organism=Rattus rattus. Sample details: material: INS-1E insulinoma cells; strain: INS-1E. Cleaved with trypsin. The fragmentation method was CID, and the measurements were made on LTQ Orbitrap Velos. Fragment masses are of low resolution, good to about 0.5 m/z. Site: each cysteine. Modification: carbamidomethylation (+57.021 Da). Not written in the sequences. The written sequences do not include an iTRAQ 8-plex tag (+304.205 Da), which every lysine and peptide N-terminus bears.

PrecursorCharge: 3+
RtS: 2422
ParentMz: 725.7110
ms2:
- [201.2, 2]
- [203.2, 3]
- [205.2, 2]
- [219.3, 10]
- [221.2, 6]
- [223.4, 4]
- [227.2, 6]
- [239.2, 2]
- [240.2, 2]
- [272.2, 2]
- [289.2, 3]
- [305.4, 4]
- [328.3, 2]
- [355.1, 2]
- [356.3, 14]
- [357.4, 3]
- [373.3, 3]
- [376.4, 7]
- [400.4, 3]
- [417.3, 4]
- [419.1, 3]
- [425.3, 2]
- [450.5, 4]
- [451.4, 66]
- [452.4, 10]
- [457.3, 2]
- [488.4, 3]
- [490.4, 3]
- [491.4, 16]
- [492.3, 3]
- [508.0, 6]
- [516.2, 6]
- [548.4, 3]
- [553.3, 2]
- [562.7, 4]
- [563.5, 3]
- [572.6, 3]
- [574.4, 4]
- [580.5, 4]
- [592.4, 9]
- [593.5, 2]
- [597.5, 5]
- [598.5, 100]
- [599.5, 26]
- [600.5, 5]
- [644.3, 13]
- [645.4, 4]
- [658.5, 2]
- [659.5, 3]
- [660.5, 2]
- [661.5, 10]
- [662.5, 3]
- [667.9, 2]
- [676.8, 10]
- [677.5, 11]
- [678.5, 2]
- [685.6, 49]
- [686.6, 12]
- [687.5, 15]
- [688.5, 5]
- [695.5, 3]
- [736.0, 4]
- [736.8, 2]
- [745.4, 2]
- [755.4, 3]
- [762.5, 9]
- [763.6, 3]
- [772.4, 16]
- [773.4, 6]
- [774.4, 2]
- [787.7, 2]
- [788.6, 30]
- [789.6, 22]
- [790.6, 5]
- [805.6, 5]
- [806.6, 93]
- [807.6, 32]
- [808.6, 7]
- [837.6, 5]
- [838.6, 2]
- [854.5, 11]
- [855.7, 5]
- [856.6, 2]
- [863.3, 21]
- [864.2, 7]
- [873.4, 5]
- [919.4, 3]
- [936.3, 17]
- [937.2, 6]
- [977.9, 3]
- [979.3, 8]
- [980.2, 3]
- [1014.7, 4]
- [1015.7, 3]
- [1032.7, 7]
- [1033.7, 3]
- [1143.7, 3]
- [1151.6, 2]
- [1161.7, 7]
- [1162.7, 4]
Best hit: ADTLTPEECQQFK
Est. probability: 99%
Modifications: only the fixed ones
Chemical formula: C80[13C]14H151N23[15N]2O31S
Theoretical neutral mass: 2174.1139 Da
Precursor error: -1.3 ppm
Bond coverage: 10 of 12
Marked peaks: 376.4 b1; 451.4 y1; 491.4 b2; 492.3 b2 13C; 574.4 b3-H2O; 580.5 y2-H2O; 592.4 b3; 593.5 b3 13C; 598.5 y2; 599.5 y2 13C; 661.5 b9²⁺; 677.5 a4; 685.6 y8²⁺; 687.5 b4-H2O; 688.5 b4-H2O 13C; 736.0 y9²⁺; 788.6 b5-H2O; 806.6 b5; 807.6 b5 13C; 854.5 y4; 855.7 y4 13C; 863.3 b12²⁺; 1032.7 b7; 1033.7 b7 13C; 1161.7 b8; 1162.7 b8 13C